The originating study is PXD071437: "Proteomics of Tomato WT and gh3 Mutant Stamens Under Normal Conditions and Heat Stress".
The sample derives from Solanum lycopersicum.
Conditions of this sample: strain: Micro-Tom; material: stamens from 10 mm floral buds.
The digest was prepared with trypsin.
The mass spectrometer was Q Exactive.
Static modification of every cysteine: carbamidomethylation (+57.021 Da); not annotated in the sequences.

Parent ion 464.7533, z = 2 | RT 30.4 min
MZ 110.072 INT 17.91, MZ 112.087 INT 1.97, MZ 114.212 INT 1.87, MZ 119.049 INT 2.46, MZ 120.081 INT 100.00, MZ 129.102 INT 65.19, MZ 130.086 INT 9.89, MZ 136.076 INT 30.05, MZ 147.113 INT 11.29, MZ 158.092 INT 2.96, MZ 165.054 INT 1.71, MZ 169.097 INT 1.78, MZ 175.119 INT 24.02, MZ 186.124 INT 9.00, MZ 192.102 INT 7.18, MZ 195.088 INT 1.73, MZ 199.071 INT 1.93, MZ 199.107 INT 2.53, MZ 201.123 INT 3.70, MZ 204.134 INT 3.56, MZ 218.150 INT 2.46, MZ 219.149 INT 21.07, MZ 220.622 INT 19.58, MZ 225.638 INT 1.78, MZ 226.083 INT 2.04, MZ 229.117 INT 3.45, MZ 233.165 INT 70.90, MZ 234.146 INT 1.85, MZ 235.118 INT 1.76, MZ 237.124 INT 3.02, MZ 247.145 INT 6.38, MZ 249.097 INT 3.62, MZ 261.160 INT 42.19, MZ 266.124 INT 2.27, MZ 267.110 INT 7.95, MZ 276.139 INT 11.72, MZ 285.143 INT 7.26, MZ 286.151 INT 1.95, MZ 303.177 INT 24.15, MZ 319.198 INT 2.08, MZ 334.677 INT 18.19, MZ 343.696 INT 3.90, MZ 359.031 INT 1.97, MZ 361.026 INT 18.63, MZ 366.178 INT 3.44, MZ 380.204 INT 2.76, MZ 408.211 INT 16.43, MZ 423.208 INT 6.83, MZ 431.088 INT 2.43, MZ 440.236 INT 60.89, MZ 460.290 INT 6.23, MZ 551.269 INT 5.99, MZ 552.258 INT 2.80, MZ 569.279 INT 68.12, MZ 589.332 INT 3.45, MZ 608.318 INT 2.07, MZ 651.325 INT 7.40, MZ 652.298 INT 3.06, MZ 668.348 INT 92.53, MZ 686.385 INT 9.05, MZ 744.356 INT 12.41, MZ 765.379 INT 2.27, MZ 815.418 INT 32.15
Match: LFVEHGAR [99%]
PTMs: none | Precursor neutral mass: 927.492 Da | Order taken from the database: G6-A7
Peaks accounted for: 110.072 (immonium H) | 112.087 (immonium R-NH3) | 120.081 (immonium F) | 158.092 (y1-NH3) | 175.119 (y1) | 195.088 (int HG) | 201.123 (int VE-CO) | 219.149 (int FV-CO) | 220.622 (y4++) | 229.117 (int VE) | 233.165 (a2) | 247.145 (int FV) | 249.097 (int EH-H2O) | 261.160 (b2) | 266.124 (int HGA) | 267.110 (int EH) | 276.139 (y5-H2O++) | 285.143 (y5++) | 286.151 (y3-NH3) | 303.177 (y3) | 334.677 (y6++) | 366.178 (int VEH) | 408.211 (y7++) | 423.208 (y4-NH3) | 440.236 (y4) | 551.269 (y5-H2O) | 552.258 (y5-NH3) | 569.279 (y5) | 608.318 (b5-H2O) | 651.325 (y6-NH3) | 668.348 (y6) | 815.418 (y7)